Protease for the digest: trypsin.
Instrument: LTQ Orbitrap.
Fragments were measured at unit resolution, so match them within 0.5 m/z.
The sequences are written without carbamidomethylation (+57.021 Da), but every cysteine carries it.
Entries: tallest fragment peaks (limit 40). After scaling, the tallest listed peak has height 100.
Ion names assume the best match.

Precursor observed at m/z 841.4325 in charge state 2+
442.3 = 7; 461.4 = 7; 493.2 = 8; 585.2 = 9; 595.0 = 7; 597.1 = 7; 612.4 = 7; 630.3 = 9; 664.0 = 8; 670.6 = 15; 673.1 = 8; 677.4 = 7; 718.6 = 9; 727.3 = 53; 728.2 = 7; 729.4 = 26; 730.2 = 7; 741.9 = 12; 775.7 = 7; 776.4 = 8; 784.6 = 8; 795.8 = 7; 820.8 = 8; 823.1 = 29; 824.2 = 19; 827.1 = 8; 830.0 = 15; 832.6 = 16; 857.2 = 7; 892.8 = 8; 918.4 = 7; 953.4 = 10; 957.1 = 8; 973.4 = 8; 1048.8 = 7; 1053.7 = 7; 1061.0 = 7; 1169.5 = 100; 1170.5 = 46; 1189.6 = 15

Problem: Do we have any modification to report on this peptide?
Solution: Yes. Present: a heavy SILAC label on K16.

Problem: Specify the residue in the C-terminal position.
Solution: K, that is, lysine.

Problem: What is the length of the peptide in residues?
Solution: A total of 16 residues.

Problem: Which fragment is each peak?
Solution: 493.2 -> y5; 630.3 -> y6; 729.4 -> y7; 1169.5 -> y11; 585.2 -> y11 2+; 727.3 -> y14 2+; 442.3 -> b4; 953.4 -> b9; 1189.6 -> b11; 718.6 -> y14-H2O 2+; 832.6 -> p-H2O 2+; 1170.5 -> y11 iso1

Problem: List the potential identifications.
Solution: LDVNAPDIDVHGPEGK[+6.0201]
Reliability: high

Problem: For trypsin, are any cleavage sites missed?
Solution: No missed cleavages.